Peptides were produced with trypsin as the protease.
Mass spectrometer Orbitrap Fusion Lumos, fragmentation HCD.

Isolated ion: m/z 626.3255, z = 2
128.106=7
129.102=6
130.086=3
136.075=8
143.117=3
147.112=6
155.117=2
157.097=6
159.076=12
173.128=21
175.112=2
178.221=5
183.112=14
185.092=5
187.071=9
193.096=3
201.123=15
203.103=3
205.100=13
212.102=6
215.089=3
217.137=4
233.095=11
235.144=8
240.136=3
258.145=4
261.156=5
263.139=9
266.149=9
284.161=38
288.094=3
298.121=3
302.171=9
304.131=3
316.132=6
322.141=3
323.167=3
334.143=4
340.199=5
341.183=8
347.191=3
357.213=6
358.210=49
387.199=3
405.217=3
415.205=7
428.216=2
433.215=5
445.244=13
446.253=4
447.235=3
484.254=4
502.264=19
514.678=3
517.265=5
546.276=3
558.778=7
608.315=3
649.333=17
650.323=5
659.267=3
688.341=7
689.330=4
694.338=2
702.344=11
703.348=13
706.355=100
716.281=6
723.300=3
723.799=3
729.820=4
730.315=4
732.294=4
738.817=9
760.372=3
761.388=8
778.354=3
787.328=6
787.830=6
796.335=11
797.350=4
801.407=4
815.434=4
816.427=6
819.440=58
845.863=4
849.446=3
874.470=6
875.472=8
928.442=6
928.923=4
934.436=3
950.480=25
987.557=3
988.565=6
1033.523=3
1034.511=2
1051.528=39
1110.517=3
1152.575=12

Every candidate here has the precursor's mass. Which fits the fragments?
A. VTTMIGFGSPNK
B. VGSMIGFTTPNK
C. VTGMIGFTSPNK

VTTMIGFGSPNK (A).

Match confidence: secure, 99%
What each peak is: 706.355 is y7; 819.440 is y8; 358.210 is y3; 1051.528 is y10; 284.161 is b3-H2O; 950.480 is y9; 173.128 is a2; 502.264 is y5; 649.333 is y6; 201.123 is b2; 183.112 is b2-H2O; 445.244 is y4; 205.100 is int(GF); 1152.575 is y11; 233.095 is int(TM); 302.171 is b3; 341.183 is y3-NH3; 415.205 is b4-H2O; 688.341 is y7-H2O; 129.102 is y1-H2O; 157.097 is int(SP-CO); 316.132 is int(TTM-H2O); 147.112 is y1; 212.102 is int(PN); 185.092 is int(SP); 433.215 is b4; 517.265 is y10-H2O²⁺; 261.156 is y2; 340.199 is y3-H2O; 689.330 is y7-NH3; 484.254 is y5-H2O; 334.143 is int(TTM); 405.217 is a4; 203.103 is int(TT); 130.086 is y1-NH3; 1033.523 is y10-H2O; 428.216 is y4-NH3